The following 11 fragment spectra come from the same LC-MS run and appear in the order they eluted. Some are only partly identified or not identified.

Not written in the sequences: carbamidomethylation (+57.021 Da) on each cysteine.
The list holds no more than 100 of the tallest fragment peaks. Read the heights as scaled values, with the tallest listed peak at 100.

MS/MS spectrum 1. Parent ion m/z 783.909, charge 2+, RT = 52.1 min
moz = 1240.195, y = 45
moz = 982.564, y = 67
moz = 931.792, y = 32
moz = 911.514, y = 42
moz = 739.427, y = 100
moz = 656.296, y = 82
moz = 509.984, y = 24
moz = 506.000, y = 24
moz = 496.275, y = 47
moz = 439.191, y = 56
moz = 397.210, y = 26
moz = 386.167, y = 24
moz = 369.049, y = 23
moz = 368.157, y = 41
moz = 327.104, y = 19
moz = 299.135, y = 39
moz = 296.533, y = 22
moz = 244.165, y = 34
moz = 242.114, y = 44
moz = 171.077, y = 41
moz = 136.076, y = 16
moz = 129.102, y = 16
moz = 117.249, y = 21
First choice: [Delta:H(2)C(2)]-SGAGSAQAATPGLEVPK (highly likely, 90%)
Measured neutral mass: 1565.803 Da
Assignments: y2 (244.165); y7 (739.427); y9 (911.514); y10 (982.564); b2 (171.077); b3 (242.114); b4 (299.135); b5 (386.167); b8 (656.296); y1-H2O (129.102); b5-H2O (368.157); b6-H2O (439.191); int. PGLE (397.210); int. PGLEV (496.275)

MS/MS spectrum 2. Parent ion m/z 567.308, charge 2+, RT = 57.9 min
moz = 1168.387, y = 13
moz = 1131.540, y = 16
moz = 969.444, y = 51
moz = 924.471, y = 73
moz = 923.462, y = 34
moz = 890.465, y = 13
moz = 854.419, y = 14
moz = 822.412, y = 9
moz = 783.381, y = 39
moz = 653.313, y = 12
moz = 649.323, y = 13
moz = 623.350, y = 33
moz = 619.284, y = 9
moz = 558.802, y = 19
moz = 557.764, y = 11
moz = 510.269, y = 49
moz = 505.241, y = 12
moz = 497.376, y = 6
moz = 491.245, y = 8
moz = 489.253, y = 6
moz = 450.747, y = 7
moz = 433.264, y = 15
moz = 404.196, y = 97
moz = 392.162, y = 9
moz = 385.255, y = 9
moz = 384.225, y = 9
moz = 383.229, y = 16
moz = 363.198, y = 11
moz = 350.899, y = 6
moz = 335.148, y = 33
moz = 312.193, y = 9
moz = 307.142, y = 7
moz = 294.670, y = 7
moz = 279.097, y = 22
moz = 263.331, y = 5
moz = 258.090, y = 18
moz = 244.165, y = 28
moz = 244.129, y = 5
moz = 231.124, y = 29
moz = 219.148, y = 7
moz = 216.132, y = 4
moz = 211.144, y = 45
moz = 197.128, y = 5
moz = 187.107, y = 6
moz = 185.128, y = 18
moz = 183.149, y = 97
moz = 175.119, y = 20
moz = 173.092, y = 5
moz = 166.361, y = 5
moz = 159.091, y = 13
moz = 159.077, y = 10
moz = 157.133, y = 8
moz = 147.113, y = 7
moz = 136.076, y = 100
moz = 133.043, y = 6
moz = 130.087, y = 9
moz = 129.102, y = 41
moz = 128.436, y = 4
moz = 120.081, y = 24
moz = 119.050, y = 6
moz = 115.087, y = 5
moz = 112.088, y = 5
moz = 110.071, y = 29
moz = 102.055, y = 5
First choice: PITAVFTPCK (almost certain, 99%)
Source protein: RING-type E3 ubiquitin transferase (Kpc1, Q9VFC4)
Position in protein: 1272-1281
Species: Drosophila melanogaster
Measured neutral mass: 1132.601 Da
Assignments: y1 (147.113); y2 (307.142); y3 (404.196); y4 (505.241); y7 (822.412); y8 (923.462); b2 (211.144); b3 (312.193); b4 (383.229); y1-H2O (129.102); y1-NH3 (130.087); y9-NH3²⁺ (510.269); a2 (183.149); p-NH3²⁺ (558.802); Imm-F (120.081); Imm-C(cam) (133.043)

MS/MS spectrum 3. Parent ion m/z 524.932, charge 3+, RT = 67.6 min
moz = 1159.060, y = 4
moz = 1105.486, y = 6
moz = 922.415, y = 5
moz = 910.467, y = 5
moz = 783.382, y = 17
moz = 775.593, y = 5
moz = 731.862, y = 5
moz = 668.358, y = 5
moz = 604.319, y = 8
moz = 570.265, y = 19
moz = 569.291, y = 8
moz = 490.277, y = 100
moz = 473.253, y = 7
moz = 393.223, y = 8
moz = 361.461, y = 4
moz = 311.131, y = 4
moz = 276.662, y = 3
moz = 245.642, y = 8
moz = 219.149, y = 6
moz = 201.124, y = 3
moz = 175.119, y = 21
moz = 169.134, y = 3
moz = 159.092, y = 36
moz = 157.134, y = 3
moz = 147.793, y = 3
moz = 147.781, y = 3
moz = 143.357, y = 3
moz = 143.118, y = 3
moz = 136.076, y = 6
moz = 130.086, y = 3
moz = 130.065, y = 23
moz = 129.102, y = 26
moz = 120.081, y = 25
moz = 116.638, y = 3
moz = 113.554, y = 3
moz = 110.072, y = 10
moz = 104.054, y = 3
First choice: [Delta:H(2)C(2)]-IGDKEVDWNPAFR (highly likely, 85%)
Source protein: Male fertility factor kl3 (kl-3, A8Y5B7)
Position in protein: 3642-3654
Species: Drosophila melanogaster
Measured neutral mass: 1571.774 Da
Assignments: y1 (175.119); y3 (393.223); y4 (490.277); y4²⁺ (245.642); y5 (604.319); b5 (569.291); b6 (668.358); b7 (783.382); y4-NH3 (473.253); a2 (169.134); Imm-F (120.081); Imm-W (159.092)

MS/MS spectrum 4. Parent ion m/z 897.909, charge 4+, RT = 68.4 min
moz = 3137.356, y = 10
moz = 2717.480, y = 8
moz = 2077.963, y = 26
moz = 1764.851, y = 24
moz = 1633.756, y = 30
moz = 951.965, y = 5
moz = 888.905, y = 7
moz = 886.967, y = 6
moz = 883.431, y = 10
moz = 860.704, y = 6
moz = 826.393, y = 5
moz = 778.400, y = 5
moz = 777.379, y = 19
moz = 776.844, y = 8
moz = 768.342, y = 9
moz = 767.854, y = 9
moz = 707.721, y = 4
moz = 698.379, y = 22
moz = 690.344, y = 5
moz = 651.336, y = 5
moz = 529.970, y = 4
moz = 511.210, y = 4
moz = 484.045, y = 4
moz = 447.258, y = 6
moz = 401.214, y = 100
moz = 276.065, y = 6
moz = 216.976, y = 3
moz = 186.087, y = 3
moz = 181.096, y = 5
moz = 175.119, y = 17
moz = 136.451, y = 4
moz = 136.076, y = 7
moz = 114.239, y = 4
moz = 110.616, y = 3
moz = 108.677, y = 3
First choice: LVGANTEHDHIDYSVIQGQVCDYCDPTVPER via the M+1 peak (about even, 55%)
Measured neutral mass: 3587.607 Da (M+1 peak)
Assignments: y1 (175.119); y3 (401.214); y6 (698.379); b14²⁺ (776.844); b15²⁺ (826.393); b16 (1764.851); b19 (2077.963); b14-H2O²⁺ (767.854); b14-NH3²⁺ (768.342); b15-H2O (1633.756); int. AN (186.087); int. CD (276.065); Imm-Y (136.076)

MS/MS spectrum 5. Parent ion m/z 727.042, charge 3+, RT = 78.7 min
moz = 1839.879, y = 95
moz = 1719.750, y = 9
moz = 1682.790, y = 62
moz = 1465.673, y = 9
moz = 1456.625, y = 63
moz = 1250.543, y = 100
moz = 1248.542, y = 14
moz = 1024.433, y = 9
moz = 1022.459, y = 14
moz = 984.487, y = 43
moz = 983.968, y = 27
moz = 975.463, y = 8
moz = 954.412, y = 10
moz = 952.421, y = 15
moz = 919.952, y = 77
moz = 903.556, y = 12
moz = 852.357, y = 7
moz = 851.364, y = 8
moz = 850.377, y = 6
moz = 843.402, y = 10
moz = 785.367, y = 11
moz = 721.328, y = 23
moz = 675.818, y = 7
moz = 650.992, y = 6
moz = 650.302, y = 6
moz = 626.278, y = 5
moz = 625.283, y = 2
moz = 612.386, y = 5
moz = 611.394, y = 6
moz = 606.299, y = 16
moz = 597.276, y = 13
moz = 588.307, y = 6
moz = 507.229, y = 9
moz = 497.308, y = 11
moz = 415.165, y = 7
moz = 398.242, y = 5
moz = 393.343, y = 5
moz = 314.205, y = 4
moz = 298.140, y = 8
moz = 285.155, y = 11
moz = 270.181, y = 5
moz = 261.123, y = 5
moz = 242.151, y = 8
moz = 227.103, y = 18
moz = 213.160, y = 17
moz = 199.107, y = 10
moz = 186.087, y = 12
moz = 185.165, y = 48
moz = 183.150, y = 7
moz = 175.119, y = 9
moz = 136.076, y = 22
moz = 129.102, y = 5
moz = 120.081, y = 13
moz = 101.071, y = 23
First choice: VIQGVLLSVPEATEDVNSMR plus a sodium ion in place of a proton (+21.982 Da), site not determined (highly likely, 90%)
Source protein: Dynein axonemal heavy chain 7 (Dhc36C, A0A6H2EJG3)
Position in protein: 2175-2194
Species: Drosophila melanogaster
Measured neutral mass: 2178.104 Da
Assignments: y1 (175.119); y4 (507.229); y5 (606.299); y6 (721.328); y7 (850.377); y9 (1022.459); y13 (1456.625); y14²⁺ (785.367); y15 (1682.790); y17²⁺ (919.952); y18²⁺ (983.968); b2 (213.160); b4 (398.242); b5 (497.308); y18-NH3²⁺ (975.463); a2 (185.165); int. QG (186.087); int. IQ (242.151); int. GVL (270.181); int. QGV (285.155); int. LLS (314.205); Imm-Q (101.071)

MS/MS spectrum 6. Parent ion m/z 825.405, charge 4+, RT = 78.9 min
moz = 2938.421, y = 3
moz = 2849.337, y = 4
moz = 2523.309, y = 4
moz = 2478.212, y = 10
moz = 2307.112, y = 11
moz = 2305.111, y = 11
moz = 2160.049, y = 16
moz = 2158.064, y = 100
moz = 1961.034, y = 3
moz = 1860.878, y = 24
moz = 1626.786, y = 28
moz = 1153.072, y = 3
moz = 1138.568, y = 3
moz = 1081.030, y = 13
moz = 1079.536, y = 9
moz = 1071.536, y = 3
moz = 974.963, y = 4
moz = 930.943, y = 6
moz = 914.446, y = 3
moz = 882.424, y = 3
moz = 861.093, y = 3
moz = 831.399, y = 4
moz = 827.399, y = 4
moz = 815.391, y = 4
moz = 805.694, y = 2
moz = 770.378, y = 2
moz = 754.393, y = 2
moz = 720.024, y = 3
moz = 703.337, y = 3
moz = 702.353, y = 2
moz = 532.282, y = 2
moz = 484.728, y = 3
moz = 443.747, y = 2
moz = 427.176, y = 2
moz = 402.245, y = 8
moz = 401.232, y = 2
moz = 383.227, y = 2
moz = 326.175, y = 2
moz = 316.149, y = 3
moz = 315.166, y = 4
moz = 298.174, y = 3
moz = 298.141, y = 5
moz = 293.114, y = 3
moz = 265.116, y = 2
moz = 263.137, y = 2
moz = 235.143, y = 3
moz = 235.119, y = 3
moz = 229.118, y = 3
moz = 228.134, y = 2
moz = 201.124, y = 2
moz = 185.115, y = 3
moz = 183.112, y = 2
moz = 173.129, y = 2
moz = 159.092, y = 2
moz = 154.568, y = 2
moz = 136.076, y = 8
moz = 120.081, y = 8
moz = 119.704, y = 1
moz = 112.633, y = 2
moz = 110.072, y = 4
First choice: LN[Deamidated]SIEYVSSFPLSPHPEVYGLHENADINR (highly likely, 85%)
Source protein: Dynein, axonemal, heavy chain 3, isoform D (Dnah3, Q9VZ77)
Position in protein: 4036-4064
Species: Drosophila melanogaster
Measured neutral mass: 3297.591 Da
Assignments: y3 (402.245); y6 (702.353); y7 (831.399); y8²⁺ (484.728); y10 (1138.568); y14 (1626.786); y15²⁺ (882.424); y16 (1860.878); y16²⁺ (930.943); y19 (2158.064); y19²⁺ (1079.536); y19³⁺ (720.024); y20 (2305.111); y20²⁺ (1153.072); y24³⁺ (914.446); b2 (229.118); b3 (316.149); b19²⁺ (1081.030); b3-H2O (298.141); b6-H2O (703.337); a2 (201.124); int. IN (228.134); int. PH (235.119); int. YV-CO (235.143); int. YV (263.137); int. EY-CO (265.116); int. EY (293.114); int. PLS (298.174); Imm-H (110.072); Imm-F (120.081); Imm-Y (136.076)

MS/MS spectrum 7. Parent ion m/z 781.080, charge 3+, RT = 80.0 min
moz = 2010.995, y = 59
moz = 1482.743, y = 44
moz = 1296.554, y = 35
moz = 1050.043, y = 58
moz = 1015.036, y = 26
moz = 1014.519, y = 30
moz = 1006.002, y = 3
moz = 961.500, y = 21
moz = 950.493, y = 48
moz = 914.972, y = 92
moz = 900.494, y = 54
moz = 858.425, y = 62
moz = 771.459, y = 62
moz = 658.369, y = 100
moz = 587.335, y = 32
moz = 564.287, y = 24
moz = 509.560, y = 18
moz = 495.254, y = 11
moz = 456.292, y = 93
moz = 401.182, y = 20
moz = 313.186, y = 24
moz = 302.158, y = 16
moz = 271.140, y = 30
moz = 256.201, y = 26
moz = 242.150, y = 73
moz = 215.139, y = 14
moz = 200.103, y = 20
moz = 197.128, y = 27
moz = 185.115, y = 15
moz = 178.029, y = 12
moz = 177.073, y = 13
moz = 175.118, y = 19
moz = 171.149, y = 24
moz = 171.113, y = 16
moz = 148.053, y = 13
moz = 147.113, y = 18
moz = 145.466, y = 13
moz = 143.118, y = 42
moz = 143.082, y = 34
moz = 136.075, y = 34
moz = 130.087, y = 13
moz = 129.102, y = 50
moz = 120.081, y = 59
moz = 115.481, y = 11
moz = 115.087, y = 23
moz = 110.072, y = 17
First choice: AAVAQAISEDAGKDLEIAMPALR via the M+1 peak (almost certain, 99%)
Source protein: Dynein heavy chain at 16F (Dhc16F, Q9VWZ3)
Position in protein: 2694-2716
Species: Drosophila melanogaster
Measured neutral mass: 2340.218 Da (M+1 peak)
Assignments: y1 (175.118); y4 (456.292); y5 (587.335); y6 (658.369); y7 (771.459); y8 (900.494); y16²⁺ (858.425); y17²⁺ (914.972); y18²⁺ (950.493); y19²⁺ (1014.519); y20²⁺ (1050.043); b2 (143.082); b3 (242.150); b4 (313.186); y14-NH3 (1482.743); y19-NH3 (2010.995); y19-NH3²⁺ (1006.002); b6-NH3 (495.254); a2 (115.087); int. AV-CO (143.118); int. AV (171.113); int. AQ (200.103); int. AQA (271.140)

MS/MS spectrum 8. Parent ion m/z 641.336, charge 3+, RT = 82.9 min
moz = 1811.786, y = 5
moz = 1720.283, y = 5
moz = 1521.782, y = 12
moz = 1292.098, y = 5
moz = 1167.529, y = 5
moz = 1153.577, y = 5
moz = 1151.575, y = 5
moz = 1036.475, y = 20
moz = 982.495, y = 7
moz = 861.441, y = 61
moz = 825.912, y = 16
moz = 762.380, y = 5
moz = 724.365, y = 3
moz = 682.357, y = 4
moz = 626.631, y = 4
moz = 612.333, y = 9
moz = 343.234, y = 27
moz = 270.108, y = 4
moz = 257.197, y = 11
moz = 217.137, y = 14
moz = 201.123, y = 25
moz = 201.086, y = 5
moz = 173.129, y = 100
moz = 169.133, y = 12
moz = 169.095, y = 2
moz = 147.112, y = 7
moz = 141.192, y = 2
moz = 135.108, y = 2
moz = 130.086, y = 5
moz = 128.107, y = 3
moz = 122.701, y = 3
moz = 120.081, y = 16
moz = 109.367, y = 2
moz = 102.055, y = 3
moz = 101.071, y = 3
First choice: SLAESAVLFELQGPDPVK, carrying a sodium ion in place of a proton (+21.982 Da) at an undetermined site (about even, 40%)
Measured neutral mass: 1920.986 Da
Assignments: y1 (147.112); y3 (343.234); y6 (612.333); y10 (1151.575); y12²⁺ (682.357); y14 (1521.782); y15²⁺ (825.912); y16²⁺ (861.441); b2 (201.123); y1-NH3 (130.086); a2 (173.129); int. AE (201.086); int. GPD (270.108); Imm-Q (101.071); Imm-E (102.055); Imm-F (120.081)

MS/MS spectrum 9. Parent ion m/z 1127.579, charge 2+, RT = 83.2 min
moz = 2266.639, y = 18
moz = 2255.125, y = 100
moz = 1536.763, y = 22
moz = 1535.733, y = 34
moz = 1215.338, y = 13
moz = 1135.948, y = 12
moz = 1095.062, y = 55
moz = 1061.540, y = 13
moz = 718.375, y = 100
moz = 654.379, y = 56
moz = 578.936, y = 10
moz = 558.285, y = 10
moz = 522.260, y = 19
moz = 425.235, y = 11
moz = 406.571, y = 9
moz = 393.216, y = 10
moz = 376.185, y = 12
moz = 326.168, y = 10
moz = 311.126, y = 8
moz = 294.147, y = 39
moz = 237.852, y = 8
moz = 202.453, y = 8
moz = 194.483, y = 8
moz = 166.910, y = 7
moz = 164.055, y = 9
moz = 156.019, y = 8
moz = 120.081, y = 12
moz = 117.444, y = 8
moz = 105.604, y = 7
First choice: FLDSLLNFDKDNIPVEVM[Oxidation]K via the M+1 peak (about even, 55%); else FLDSLLN[Deamidated]FDKDNIPVEVM[Oxidation]K (less likely, 20%); else FLDSLLNFDKDN[Deamidated]IPVEVM[Oxidation]K (less likely, 15%)
Either deamidation, or the instrument picked a heavier isotope.
Source protein: Dynein axonemal heavy chain 7 (Dhc36C, A0A6H2EJG3)
Position in protein: 2735-2753
Species: Drosophila melanogaster
Measured neutral mass: 2253.143 Da (M+1 peak)
Assignments under the best match: y2 (294.147); y3 (393.216); y4 (522.260); y6 (718.375); b3 (376.185); y6-CH4SO (654.379); b5-H2O (558.285); int. PVE (326.168); int. PVEV (425.235); Imm-F (120.081)

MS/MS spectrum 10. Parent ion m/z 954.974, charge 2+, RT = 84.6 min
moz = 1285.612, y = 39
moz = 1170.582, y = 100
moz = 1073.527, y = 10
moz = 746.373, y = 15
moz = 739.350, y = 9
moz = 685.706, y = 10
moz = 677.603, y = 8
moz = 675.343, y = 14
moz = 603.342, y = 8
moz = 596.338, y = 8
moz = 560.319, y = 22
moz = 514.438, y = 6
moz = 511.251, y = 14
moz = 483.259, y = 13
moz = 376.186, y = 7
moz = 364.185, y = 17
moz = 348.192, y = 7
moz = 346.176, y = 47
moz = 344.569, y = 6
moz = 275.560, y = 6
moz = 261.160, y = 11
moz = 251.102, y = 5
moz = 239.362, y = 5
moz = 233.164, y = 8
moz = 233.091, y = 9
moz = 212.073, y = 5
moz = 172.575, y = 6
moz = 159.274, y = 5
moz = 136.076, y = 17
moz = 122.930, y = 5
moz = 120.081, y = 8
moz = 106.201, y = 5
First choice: YSLFIDPQAQAN[Deamidated]NWLK (highly likely, 95%)
Source protein: Dynein heavy chain at 62B (Dhc62B, Q7KVA7)
Position in protein: 2923-2938
Species: Drosophila melanogaster
Measured neutral mass: 1907.933 Da
Assignments: y4 (560.319); y5 (675.343); y6 (746.373); y9 (1073.527); y10 (1170.582); y11 (1285.612); b2 (251.102); b3 (364.185); b4 (511.251); b2-H2O (233.091); b3-H2O (346.176); a4 (483.259); int. LF-CO (233.164); int. LF (261.160); int. SLF (348.192); int. FID (376.186); Imm-F (120.081); Imm-Y (136.076)

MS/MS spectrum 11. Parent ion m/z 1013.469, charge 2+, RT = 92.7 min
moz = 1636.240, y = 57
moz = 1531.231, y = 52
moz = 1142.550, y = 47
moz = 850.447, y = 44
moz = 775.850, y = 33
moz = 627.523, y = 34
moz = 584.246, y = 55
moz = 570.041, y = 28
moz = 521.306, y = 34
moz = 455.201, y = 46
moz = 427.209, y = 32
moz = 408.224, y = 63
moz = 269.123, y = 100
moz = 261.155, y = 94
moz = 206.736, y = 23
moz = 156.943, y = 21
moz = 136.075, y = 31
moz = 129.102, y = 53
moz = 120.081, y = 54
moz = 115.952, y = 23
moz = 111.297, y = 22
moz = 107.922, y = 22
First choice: PGNWENWEYSLELFNK (highly likely, 90%)
Source protein: Dynein-1, subspecies f (Dhc98D, Q9VAV5)
Position in protein: 804-819
Species: Drosophila melanogaster
Measured neutral mass: 2024.923 Da
Assignments: y2 (261.155); y3 (408.224); y4 (521.306); y9 (1142.550); b3 (269.123); b4 (455.201); b5 (584.246); y1-H2O (129.102); a4 (427.209); Imm-F (120.081); Imm-Y (136.075)

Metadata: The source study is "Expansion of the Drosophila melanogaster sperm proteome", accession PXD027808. This sample is of Drosophila melanogaster origin. Recorded for this sample: strain: w1118; material: sperm from seminal vesicles; time: 7 days old; medium: cornmeal medium. Proteins were proteolysed with trypsin. Spectra were acquired on Q Exactive.